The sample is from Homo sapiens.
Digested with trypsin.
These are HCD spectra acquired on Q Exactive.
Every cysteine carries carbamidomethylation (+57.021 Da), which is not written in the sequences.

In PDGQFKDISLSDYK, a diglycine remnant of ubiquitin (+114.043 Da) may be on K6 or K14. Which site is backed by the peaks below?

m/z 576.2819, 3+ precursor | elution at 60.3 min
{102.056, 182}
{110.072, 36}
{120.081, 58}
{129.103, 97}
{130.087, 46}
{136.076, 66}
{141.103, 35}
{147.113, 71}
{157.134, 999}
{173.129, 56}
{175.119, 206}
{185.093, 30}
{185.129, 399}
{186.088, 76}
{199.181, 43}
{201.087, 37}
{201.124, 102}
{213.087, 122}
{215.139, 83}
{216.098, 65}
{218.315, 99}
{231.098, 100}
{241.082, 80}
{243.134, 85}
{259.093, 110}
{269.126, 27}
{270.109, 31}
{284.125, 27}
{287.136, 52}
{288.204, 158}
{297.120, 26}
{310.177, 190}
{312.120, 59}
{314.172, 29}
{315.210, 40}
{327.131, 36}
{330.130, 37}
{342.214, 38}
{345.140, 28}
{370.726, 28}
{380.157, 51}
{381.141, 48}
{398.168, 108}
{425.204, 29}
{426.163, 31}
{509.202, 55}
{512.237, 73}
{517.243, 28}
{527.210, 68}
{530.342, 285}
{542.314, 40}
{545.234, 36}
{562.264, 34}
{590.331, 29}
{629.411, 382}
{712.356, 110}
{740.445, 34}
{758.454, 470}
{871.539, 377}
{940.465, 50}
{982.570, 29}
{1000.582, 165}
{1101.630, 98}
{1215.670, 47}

The modified residue is K6: PDGQFK(+114.04)DISLSDYK. Ion evidence (y(2) at 310.177, y(4) at 512.237 and y(6) at 712.356) fits K6, not K14.

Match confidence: 99%
Fragment annotation: 120.08 -> F immonium, 129.10 -> y(1)-H2O, 130.09 -> y(1)-NH3, 136.08 -> Y immonium, 147.11 -> y(1), 185.09 -> a(2), 213.09 -> b(2), 270.11 -> b(3), 310.18 -> y(2), 380.16 -> b(4)-H2O, 381.14 -> b(4)-NH3, 398.17 -> b(4), 425.20 -> y(3), 512.24 -> y(4), 517.24 -> a(5), 545.23 -> b(5), 712.36 -> y(6), 940.47 -> y(8)